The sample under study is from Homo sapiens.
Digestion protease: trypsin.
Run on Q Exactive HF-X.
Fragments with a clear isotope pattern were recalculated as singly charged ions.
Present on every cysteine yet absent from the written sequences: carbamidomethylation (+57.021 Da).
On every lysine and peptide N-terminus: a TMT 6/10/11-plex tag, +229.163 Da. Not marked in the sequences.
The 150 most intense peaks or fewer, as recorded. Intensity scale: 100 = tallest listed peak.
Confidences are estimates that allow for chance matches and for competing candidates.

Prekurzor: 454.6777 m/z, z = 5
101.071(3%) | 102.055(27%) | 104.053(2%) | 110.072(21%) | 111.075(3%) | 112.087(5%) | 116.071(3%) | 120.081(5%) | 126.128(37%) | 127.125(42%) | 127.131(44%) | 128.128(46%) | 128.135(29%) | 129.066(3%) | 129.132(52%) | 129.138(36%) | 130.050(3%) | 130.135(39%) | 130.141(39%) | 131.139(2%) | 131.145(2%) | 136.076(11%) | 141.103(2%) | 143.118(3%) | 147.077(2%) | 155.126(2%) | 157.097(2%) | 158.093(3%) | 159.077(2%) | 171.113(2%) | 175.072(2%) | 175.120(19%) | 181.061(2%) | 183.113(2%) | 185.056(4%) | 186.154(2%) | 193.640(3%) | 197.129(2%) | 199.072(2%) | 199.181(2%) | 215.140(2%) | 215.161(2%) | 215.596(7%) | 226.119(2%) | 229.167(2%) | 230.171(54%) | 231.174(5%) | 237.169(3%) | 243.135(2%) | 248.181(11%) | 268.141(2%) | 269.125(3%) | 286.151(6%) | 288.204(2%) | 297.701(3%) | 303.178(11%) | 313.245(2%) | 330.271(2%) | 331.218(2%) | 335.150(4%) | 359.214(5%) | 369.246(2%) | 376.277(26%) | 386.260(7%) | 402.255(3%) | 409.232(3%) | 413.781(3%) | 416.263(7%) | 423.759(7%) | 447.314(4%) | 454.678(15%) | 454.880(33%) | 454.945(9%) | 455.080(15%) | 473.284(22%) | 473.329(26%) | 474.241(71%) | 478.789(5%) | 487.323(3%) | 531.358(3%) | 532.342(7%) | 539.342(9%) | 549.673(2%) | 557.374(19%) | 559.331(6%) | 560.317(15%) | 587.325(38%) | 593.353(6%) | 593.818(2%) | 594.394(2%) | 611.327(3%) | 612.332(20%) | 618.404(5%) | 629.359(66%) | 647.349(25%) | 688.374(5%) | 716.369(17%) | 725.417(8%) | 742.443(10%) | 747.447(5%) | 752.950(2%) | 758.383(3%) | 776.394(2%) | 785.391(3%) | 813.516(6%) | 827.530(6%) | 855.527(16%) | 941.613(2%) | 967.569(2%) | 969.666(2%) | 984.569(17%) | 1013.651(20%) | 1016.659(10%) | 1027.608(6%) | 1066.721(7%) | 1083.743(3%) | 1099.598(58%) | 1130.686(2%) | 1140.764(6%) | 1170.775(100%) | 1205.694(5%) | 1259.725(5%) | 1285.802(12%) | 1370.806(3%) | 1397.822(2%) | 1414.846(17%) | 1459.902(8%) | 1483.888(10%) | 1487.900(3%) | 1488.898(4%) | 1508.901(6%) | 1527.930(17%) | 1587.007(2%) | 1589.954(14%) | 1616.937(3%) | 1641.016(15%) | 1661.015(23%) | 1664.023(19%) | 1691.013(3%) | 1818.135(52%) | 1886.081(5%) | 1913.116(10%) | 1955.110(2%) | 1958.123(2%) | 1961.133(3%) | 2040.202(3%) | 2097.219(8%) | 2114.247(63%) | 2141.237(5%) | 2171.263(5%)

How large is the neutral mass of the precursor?
M = (m/z − 1.00728) × 5 = 2268.352 Da.

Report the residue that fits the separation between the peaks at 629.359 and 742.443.
Gap 113.084: leucine or isoleucine (L/I), residue mass 113.084.

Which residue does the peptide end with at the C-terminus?
K, that is, lysine.

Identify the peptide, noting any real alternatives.
RAGDLLEDSPKRPK (firm)

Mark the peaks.
102.055 is immonium E, 112.087 is immonium R-NH3, 126.128 is reporter, 127.125 is reporter, 127.131 is reporter, 128.128 is reporter, 128.135 is reporter, 129.132 is reporter, 129.138 is reporter, 130.135 is reporter, 130.141 is reporter, 131.139 is reporter, 131.145 is reporter, 193.640 is b1++, 230.171 is intact tag, 231.174 is intact tag 13C, 237.169 is y2++, 376.277 is y1, 454.678 is prec^5, 454.880 is prec^5 13C, 455.080 is prec^5 13C2, 473.329 is y2, 593.818 is b9++, 612.332 is b4-NH3, 629.359 is b4, 725.417 is b5-NH3, 742.443 is b5, 827.530 is a6, 855.527 is b6, 969.666 is y4-NH3, 984.569 is b7, 1066.721 is y5-NH3, 1083.743 is y5, 1099.598 is b8, 1170.775 is y6, 1285.802 is y7, 1397.822 is y8-NH3, 1414.846 is y8, 1527.930 is y9, 1641.016 is y10